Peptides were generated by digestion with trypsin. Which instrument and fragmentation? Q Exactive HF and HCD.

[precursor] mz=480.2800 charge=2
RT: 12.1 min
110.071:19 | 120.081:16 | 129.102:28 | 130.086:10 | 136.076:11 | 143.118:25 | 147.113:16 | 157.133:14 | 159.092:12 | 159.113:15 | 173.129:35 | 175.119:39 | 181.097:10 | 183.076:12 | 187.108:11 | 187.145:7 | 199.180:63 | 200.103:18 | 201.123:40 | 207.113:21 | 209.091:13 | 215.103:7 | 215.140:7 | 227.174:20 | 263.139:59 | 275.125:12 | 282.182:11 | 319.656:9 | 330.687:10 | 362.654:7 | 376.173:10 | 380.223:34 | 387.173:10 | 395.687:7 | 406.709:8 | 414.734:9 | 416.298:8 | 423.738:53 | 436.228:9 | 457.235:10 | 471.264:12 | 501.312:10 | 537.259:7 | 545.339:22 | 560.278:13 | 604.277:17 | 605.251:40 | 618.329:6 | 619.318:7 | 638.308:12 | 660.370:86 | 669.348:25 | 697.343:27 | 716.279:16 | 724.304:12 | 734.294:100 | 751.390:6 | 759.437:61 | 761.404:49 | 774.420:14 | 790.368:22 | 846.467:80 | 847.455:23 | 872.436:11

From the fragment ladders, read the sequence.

Neutral mass 958.545 Da (precursor m/z 480.2800, 2+).

Here is the y series, read from the C-terminus and starting from water plus a proton (19.018):
y1 175.119: +156.101 = R
y3 416.298: +241.179 = maybe K + L/I; order not shown
y4 545.339: +129.041 = E
y5 660.370: +115.031 = D
y6 759.437: +99.067 = V
y7 846.467: +87.030 = S
End of the y ladder to MH+: 113.09 = L/I

Partial sequence: LSVDE[241.179]R. L stands for leucine or isoleucine, which have the same mass.

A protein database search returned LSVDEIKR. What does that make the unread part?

IK accounts for the 241.179 gap (calc. 241.179).
Calculated mass 958.545 Da; observed 958.545 Da.

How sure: secure, 99%
Marked peaks: 660.370 (y5), 846.467 (y7), 759.437 (y6), 423.738 (y7++), 201.123 (b2), 175.119 (y1), 173.129 (a2), 380.223 (y6++), 545.339 (y4), 282.182 (b3-H2O), 330.687 (y5++), 414.734 (y7-H2O++), 416.298 (y3)